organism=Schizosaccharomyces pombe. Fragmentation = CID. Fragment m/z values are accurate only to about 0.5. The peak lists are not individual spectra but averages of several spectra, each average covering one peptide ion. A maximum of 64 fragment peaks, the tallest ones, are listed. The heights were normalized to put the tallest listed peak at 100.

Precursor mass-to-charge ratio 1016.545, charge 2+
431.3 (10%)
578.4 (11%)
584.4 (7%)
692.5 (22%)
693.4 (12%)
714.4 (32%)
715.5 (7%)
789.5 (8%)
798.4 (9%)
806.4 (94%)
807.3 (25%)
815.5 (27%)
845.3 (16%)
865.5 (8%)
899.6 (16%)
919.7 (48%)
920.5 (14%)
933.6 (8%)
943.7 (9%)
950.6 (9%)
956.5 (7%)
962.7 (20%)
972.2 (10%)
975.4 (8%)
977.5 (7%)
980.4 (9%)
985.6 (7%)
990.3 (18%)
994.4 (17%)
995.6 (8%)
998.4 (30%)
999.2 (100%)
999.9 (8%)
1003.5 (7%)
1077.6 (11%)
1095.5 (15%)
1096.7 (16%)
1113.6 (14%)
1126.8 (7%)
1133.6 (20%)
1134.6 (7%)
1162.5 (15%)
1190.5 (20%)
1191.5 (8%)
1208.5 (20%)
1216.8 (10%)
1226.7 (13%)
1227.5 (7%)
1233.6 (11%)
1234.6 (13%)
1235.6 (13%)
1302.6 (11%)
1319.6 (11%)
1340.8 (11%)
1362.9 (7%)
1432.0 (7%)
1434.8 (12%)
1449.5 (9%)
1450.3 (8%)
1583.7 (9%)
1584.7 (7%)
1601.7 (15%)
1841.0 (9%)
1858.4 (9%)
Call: IIVEQSQTLTLNNFQQR
Conf.: 99%
Formula: C88H146N26O29
Monoisotopic mass: 2031.0749 Da
Intensity explained: 44%
Cleavages seen: 9 of 16
Protein: SWI/SNF chromatin-remodeling complex subunit snf5 (snf5, Q09699)
Order taken from the database: I1-Q5, L9-T10, Q15-R17
Peak labels:
mz,ion
431.3,y3
578.4,y4
692.5,y5
806.4,y6
919.7,y7
1133.6,y9
1234.6,y10
1362.9,y11
1449.5,y12
798.4,b7
899.6,b8
1113.6,b10
1226.7,b11
1340.8,b12
1601.7,b14
1003.5,y8-NH3
1095.5,b10-H2O
1096.7,b10-NH3
1583.7,b14-H2O
1841.0,b16-NH3
693.4,y5 isotope
807.3,y6 isotope
1134.6,y9 isotope
1227.5,b11 isotope
1235.6,y10 isotope
1450.3,y12 isotope